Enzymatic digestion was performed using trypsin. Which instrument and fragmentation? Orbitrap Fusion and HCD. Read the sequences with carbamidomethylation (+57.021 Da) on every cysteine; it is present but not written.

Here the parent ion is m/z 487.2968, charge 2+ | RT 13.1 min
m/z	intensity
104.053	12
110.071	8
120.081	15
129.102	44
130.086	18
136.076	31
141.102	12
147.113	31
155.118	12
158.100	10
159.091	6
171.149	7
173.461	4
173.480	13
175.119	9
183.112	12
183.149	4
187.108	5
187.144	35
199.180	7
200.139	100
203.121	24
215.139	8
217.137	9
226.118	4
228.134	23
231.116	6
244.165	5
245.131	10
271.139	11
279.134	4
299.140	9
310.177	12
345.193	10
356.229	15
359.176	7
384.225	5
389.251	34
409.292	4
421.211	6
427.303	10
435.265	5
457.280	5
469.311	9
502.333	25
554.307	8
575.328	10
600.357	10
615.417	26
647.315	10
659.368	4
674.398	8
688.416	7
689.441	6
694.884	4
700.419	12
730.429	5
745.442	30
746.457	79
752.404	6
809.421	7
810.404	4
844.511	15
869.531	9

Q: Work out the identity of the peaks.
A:
  104.05 immonium M
  129.10 y1-H2O
  130.09 y1-NH3
  147.11 y1
  200.14 a2
  228.13 b2
  359.18 b3
  389.25 y2
  469.31 LLK[GG] internal
  502.33 y3
  600.36 MLLK[GG] internal
  615.42 y4
  746.46 y5

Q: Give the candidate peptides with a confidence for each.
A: NIMLLK[GG]K (prob. 99%)

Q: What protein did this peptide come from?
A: Cold shock domain-containing protein E1 (Csde1, Q91W50), residues 175 to 181.

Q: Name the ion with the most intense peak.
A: The peak at m/z 200.139 is a2: the first 2 residues (NI), charge 1+, minus CO.

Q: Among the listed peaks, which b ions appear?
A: b2 and b3.

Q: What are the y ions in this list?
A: y1, y2, y3, y4 and y5.